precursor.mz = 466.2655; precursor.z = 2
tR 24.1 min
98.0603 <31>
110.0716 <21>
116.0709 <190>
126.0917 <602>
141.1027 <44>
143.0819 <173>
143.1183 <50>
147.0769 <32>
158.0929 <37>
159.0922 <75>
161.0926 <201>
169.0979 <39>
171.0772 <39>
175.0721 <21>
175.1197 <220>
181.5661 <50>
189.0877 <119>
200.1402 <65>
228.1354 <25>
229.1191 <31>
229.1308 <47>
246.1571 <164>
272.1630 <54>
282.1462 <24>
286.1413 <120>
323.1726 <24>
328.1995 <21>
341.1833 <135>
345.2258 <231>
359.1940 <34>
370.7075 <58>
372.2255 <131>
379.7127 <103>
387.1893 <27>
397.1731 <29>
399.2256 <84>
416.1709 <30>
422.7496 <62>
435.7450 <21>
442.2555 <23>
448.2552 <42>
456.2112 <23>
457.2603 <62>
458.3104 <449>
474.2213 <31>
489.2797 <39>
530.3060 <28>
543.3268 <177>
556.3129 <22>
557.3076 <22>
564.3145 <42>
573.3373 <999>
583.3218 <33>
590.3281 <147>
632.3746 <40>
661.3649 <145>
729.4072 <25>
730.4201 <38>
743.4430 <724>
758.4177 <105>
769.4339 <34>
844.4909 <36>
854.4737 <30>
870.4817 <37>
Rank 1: STK[Acetyl]DLVAR
Est. probability: 99%
Mods: acetylation on K3
Calculated mass: 930.5134 Da
Precursor mass error: +3.2 ppm
Bonds covered: 7 of 7
Order not shown by the fragments: none
Labelled peaks:
98.0603 <31> "?"
110.0716 <21> "?"
116.0709 <190> "?"
126.0917 <602> "Imm-K(ac)-17"
141.1027 <44> "?"
143.0819 <173> "?"
143.1183 <50> "Imm-K(ac)"
147.0769 <32> "?"
158.0929 <37> "y1-17"
159.0922 <75> "?"
161.0926 <201> "a2"
169.0979 <39> "?"
171.0772 <39> "b2-18"
175.0721 <21> "?"
175.1197 <220> "y1"
181.5661 <50> "?"
189.0877 <119> "b2"
200.1402 <65> "?"
228.1354 <25> "?"
229.1191 <31> "DL internal"
229.1308 <47> "y2-17"
246.1571 <164> "y2"
272.1630 <54> "TK[Acetyl] internal"
282.1462 <24> "?"
286.1413 <120> "K[Acetyl]D internal"
323.1726 <24> "?"
328.1995 <21> "y3-17"
341.1833 <135> "b3-18"
345.2258 <231> "y3"
359.1940 <34> "b3"
370.7075 <58> "?"
372.2255 <131> "y6(2+)"
379.7127 <103> "?"
387.1893 <27> "TK[Acetyl]D internal"
397.1731 <29> "?"
399.2256 <84> "K[Acetyl]DL internal"
416.1709 <30> "?"
422.7496 <62> "y7(2+)"
435.7450 <21> "?"
442.2555 <23> "?"
448.2552 <42> "?"
456.2112 <23> "b4-18"
457.2603 <62> "prec-18(2+)"
458.3104 <449> "y4"
474.2213 <31> "b4"
489.2797 <39> "?"
530.3060 <28> "?"
543.3268 <177> "?"
556.3129 <22> "y5-17"
557.3076 <22> "?"
564.3145 <42> "?"
573.3373 <999> "y5"
583.3218 <33> "?"
590.3281 <147> "?"
632.3746 <40> "?"
661.3649 <145> "?"
729.4072 <25> "?"
730.4201 <38> "?"
743.4430 <724> "y6"
758.4177 <105> "?"
769.4339 <34> "?"
844.4909 <36> "y7"
854.4737 <30> "?"
870.4817 <37> "?"

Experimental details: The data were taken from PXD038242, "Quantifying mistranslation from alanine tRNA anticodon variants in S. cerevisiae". The sample was taken from Saccharomyces cerevisiae. The sample: material: cells; medium: medium lacking leucine and uracil. The proteins had been digested by trypsin. Acquisition: HCD on Orbitrap Eclipse.